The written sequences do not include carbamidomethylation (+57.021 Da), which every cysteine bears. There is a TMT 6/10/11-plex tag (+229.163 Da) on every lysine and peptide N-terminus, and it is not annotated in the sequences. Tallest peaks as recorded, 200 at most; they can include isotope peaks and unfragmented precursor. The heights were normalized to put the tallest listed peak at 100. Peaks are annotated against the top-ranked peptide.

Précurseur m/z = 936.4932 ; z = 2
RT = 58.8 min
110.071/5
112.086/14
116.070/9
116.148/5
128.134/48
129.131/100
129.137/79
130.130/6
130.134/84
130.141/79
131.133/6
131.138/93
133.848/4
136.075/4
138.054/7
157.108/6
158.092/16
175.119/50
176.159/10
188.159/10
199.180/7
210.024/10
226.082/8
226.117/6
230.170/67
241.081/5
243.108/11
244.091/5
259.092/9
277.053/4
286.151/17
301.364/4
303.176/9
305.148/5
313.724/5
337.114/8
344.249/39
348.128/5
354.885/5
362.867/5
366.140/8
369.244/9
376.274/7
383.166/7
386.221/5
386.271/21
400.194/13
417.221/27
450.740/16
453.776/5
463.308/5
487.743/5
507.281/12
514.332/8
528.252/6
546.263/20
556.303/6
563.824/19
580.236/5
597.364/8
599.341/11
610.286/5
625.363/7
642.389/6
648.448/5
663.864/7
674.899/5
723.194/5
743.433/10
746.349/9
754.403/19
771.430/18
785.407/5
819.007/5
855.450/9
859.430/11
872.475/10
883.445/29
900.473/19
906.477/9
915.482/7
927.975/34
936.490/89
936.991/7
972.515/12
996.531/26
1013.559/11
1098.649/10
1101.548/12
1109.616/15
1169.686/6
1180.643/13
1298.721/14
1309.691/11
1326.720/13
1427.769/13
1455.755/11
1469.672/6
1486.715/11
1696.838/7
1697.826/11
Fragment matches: 112.086 imm(R-NH3), 128.134 reporter ion, 129.131 reporter ion, 129.137 reporter ion, 130.130 reporter ion, 130.134 reporter ion, 130.141 reporter ion, 131.133 reporter ion, 131.138 reporter ion, 157.108 y1-H2O, 158.092 y1-NH3, 175.119 y1, 226.082 internal EN-H2O, 230.170 intact tag, 241.081 internal EE-H2O, 243.108 internal NQ, 244.091 internal EN, 259.092 internal EE, 286.151 y2-NH3, 303.176 y2, 386.271 b1, 400.194 y3-NH3, 417.221 y3, 507.281 b6++, 514.332 b2, 528.252 y4-H2O, 546.263 y4, 563.824 b7++, 599.341 b8++, 625.363 b3-NH3, 642.389 b3, 663.864 b9++, 743.433 a4, 746.349 y6, 754.403 b4-NH3, 771.430 b4, 785.407 b11++, 859.430 y7, 872.475 a5, 883.445 b5-NH3, 900.473 b5, 927.975 prec-NH3++, 936.490 prec++, 936.991 prec++ iso1, 972.515 y8, 996.531 b6-NH3, 1013.559 b6, 1101.548 y9, 1109.616 b7-NH3, 1180.643 b8-NH3, 1298.721 a9, 1309.691 b9-NH3, 1326.720 b9, 1427.769 a10, 1455.755 b10, 1469.672 y12-NH3, 1486.715 y12
Call: RQQEELLAEENQR (confidence 0.99)
Modifications: only the fixed ones
Monoisotopic mass: 1870.9700 Da
Mass error: +1.0 ppm
Explained intensity: 80%
Bonds covered: 12 of 12
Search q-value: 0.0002
From protein: Plectin (PLEC, Q15149)
Position in protein: 2718-2730
Organism: Homo sapiens
Precursor neutral mass: 1870.972 Da
Order taken from the database: none

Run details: Species of origin: Homo sapiens. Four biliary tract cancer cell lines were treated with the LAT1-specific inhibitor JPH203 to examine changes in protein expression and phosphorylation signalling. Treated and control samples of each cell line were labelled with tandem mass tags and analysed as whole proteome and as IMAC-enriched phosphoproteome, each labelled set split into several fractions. Proteins were subjected to digestion with trypsin. The instrument in this experiment was Q Exactive.